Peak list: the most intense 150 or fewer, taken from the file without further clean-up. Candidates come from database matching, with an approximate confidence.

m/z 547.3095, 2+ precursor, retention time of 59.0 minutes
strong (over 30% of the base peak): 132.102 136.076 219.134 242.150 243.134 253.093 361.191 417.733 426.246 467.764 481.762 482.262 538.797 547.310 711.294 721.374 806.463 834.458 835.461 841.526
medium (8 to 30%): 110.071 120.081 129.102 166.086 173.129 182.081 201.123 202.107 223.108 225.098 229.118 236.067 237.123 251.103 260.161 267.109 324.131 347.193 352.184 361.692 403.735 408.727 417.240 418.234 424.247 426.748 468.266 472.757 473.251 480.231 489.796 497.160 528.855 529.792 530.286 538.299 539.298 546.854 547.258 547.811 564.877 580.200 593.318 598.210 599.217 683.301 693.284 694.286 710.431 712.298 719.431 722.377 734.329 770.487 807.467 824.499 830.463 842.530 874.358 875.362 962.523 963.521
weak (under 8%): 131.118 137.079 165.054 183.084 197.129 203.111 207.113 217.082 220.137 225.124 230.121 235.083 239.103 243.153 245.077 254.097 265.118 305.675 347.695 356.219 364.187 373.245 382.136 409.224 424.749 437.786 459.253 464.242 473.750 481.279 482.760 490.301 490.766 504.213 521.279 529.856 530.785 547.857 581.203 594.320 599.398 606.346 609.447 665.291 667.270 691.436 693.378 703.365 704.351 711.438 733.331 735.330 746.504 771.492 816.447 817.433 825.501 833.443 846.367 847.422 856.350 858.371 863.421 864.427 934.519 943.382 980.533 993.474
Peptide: DHARLQLQL
Est. probability: 0.99
Alternatives: -
Elemental formula: C47H80N16O14
Calculated monoisotopic mass: 1092.6040 Da
Backbone bonds with an ion: 8 of 8
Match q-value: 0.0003
From protein: Major vault protein (MVP, Q14764)
Protein positions: 533-541
Precursor neutral mass: 1092.604 Da
Residues whose order the peaks leave open: none
Marked peaks: 110.071 is immonium H, 132.102 is y1+, 225.098 is a2+, 235.083 is b2-H2O+, 242.150 is y2-H2O+, 243.134 is y2-NH3+, 243.153 is y2-H2O+ M+1, 253.093 is b2+, 254.097 is b2+ M+1, 260.161 is y2+, 324.131 is b3+, 352.184 is b6-H2O++, 356.219 is y3-NH3+, 361.191 is b6++, 361.692 is b6++ M+1, 373.245 is y3+, 408.727 is b7-H2O++, 417.733 is b7++, 418.234 is b7++ M+1, 472.757 is b8-H2O++, 473.251 is b8-NH3++, 473.750 is b8-NH3++ M+1, 480.231 is b4+, 481.279 is y8-NH3++, 481.762 is b8++, 482.262 is b8++ M+1, 482.760 is b8++ M+2, 489.796 is y8++, 490.301 is y8++ M+1, 538.299 is prec-H2O++, 538.797 is prec-NH3++, 539.298 is prec-NH3++ M+1, 547.310 is prec++, 547.811 is prec++ M+1, 593.318 is b5+, 594.320 is b5+ M+1, 693.378 is a6+, 703.365 is b6-H2O+, 704.351 is b6-NH3+, 721.374 is b6+, 722.377 is b6+ M+1, 770.487 is y6+, 771.492 is y6+ M+1, 806.463 is a7+, 807.467 is a7+ M+1, 816.447 is b7-H2O+, 817.433 is b7-NH3+, 824.499 is y7-NH3+, 825.501 is y7-NH3+ M+1, 834.458 is b7+, 835.461 is b7+ M+1, 841.526 is y7+, 842.530 is y7+ M+1, 934.519 is a8+, 962.523 is b8+, 963.521 is b8+ M+1

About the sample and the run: The origin of the sample is Homo sapiens. Experimental condition: extract: HLA-I bound peptides (immunoprecipitation). No digest: the peptides were measured without adding a protease. Instrument: Orbitrap Fusion Lumos (fragmentation by HCD).